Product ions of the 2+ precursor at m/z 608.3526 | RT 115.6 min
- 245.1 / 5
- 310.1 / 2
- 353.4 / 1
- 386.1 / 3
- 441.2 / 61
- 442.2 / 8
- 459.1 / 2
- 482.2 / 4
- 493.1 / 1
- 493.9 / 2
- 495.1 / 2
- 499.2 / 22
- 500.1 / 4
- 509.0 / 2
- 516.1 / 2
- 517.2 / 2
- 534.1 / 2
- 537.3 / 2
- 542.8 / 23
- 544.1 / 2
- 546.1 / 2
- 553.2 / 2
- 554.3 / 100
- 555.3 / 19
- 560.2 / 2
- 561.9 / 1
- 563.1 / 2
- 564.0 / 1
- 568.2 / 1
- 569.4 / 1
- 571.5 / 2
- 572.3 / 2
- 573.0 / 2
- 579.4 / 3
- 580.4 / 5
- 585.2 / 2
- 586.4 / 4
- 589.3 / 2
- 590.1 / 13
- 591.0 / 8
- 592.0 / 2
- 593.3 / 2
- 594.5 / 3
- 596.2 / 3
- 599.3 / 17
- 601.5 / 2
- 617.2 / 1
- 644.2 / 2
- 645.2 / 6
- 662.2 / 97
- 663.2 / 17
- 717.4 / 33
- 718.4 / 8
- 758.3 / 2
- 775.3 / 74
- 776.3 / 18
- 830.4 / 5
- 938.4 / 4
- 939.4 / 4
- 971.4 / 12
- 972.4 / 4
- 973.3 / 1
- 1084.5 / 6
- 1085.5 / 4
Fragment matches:
- 245.1: y2
- 386.1: b4
- 441.2: y4
- 442.2: y4 isotope
- 482.2: b5-17
- 499.2: b5
- 500.1: b5 isotope
- 554.3: y5
- 555.3: y5 isotope
- 599.3: p-18^2+
- 644.2: b6-18
- 645.2: b6-17
- 662.2: b6
- 663.2: b6 isotope
- 717.4: y6
- 718.4: y6 isotope
- 775.3: b7
- 776.3: b7 isotope
- 830.4: y7
- 971.4: b9
- 972.4: b9 isotope
- 1084.5: b10
- 1085.5: b10 isotope
Leading candidate: GAEQIYIPVLI
Confidence in the match: 99%
Other candidates: none close
Formula: C58H94N12O16
Matched intensity: 81%
From protein: Tryptophanase (tnaA, Q8XB34)
Residues: 104-114
Taxon: Escherichia coli
Order not fixed by the main ion series: G1-Q4, P8-V9

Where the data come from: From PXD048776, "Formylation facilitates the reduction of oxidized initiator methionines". The sample is from Escherichia coli. Experimental condition: method: C18 nanoLC, Orbitrap Fusion Lumos, positive mode, DDA CID. Cleavage enzyme: trypsin. Fragmentation by CID. MS2 resolution: low (0.5 m/z tolerance).